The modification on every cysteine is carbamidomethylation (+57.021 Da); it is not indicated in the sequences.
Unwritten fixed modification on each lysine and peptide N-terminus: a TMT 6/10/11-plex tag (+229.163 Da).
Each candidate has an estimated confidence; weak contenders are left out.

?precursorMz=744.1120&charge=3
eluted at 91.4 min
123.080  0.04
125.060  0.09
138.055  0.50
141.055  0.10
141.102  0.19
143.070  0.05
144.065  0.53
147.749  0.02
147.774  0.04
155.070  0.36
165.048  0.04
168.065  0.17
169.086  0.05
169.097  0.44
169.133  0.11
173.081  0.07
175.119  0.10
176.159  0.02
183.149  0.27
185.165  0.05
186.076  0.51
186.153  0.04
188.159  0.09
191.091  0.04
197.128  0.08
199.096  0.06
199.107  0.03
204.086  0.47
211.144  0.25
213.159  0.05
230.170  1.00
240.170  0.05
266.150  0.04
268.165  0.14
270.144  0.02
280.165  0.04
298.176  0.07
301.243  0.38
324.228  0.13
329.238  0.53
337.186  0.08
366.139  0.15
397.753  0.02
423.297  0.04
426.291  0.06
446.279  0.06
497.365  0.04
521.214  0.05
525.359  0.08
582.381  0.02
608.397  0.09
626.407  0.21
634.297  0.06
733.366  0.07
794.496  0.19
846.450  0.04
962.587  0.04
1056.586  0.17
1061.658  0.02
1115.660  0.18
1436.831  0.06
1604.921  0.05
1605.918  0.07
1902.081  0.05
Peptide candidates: {"VPVTPAPAVIPILVIACDR": "very strong, 99%"}
Modifications: only the fixed ones; Formula: C100[13C]4H177N24[15N]O26S; Theoretical neutral mass: 2229.3122 Da; Mass error: +0.9 ppm; Share of listed intensity explained: 45%; Bonds covered: 13 of 18; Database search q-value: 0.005; Protein: Alpha-1,3-mannosyl-glycoprotein 2-beta-N-acetylglucosaminyltransferase (MGAT1, P26572); Protein's organism: Homo sapiens; Precursor neutral mass: 2229.314 Da; Order not shown by the fragments: P5-A6, P7-A8, P11-I12, A16-D18
Marked peaks: y1 at 175.119; tag ion at 230.170; internal PAP at 266.150; internal PAV at 268.165; internal TPA at 270.144; internal PVT-H2O at 280.165; internal PVT at 298.176; a1 at 301.243; internal IPI at 324.228; b1 at 329.238; internal PAPA at 337.186; internal VIPI at 423.297; b2 at 426.291; a3 at 497.365; y4 at 521.214; b3 at 525.359; b4-H2O at 608.397; b4 at 626.407; y5 at 634.297; y6 at 733.366; b6 at 794.496; y7 at 846.450; b8 at 962.587; y9 at 1056.586; b9 at 1061.658; precursor²⁺ at 1115.660; y13 at 1436.831; y15 at 1604.921; y15 isotope at 1605.918; y18 at 1902.081

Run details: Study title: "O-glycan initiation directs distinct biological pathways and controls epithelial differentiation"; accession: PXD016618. Sample species: Homo sapiens. Experimental condition: run type: fraction series; strain: HaCaT; material: keratinocyte cell line; extract: Jacalin lectin enriched desialylated O-glycopeptides; method: TMT10plex, Orbitrap Fusion, HCD/ETD; mixed conditions: wild type, GALNT1 knockout, GALNT2 knockout, GALNT3 knockout (three clones each); fraction: high pH fraction 8. The proteins underwent trypsin digestion.